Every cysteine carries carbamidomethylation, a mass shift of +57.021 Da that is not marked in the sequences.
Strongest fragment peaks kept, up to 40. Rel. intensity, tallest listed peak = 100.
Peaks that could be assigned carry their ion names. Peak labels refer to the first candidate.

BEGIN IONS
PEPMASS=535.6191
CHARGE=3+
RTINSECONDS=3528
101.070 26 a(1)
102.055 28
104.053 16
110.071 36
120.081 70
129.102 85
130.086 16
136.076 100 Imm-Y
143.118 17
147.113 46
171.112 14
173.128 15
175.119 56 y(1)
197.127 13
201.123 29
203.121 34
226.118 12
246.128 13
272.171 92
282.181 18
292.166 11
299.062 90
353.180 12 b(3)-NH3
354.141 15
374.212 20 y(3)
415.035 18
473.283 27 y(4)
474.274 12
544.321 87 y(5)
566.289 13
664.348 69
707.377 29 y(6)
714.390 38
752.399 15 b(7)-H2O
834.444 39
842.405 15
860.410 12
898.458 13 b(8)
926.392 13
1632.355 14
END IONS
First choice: QLQATLDQYAVAQR
Estimated confidence: 0.90
Competing matches: nothing close
Mods: none
Calculated mass: 1603.8318 Da
Explained intensity: 30%
Bond coverage: 5 of 13
Source protein: Paramyosin, long form (Prm, P35415)
Protein positions: 593-606
Order taken from the database: Q1-Q8, A12-Q13

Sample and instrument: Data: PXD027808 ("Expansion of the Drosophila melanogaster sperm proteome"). In terms of species, the sample is from Drosophila melanogaster. Recorded for this sample: strain: w1118; material: sperm from seminal vesicles; time: 7 days old; medium: cornmeal medium. Digested with trypsin. The instrument was Q Exactive.